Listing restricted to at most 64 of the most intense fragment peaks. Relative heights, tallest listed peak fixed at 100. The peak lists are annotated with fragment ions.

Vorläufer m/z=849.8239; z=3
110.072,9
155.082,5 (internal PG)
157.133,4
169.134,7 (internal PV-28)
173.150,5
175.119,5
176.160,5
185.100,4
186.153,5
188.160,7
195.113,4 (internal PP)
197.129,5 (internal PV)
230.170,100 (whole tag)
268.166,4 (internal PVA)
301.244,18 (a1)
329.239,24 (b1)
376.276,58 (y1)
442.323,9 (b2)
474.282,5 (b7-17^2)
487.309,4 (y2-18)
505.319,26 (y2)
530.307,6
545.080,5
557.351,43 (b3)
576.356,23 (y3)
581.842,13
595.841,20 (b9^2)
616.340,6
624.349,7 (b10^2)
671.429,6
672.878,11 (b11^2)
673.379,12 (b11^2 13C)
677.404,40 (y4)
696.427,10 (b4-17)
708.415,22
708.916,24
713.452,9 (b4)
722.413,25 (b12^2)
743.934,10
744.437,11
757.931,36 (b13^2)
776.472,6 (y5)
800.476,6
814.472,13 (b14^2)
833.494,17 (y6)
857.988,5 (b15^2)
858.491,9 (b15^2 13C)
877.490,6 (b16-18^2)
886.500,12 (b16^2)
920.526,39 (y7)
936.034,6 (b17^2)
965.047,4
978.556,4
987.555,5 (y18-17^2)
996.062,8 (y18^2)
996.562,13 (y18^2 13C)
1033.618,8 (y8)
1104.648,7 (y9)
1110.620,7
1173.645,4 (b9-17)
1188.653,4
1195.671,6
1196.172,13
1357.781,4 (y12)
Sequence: (tmt)-VLDRPGPPEGPVAISGVTAEK(tmt)
Probability: 99%
PTMs: a TMT 6/10/11-plex tag on the N-terminus and a TMT 6/10/11-plex tag on K21
Molecular formula: C108[13C]8H193N27[15N]2O34
Calculated mass: 2546.4474 Da
Explained intensity: 78%
Protein: Titin (Ttn, A2ASS6)
Position in protein: 24422-24442
Taxon: Mus musculus
Precursor neutral mass: 2546.450 Da

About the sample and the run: Taxonomy: Mus musculus. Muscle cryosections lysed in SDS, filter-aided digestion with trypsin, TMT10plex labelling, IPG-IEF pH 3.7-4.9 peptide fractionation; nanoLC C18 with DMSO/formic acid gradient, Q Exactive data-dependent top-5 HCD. Experimental condition: strain: C57BL/6 background; material: tibialis anterior muscle; health: mixed: healthy and Duchenne muscular dystrophy models; time: 16 weeks of age; multiplexed genotypes: wild type, mdx, mdx52 (3 mice each); fraction: IEF fraction 69. Digested with trypsin. The peptide ions were fragmented by HCD; the mass spectrometer was Q Exactive.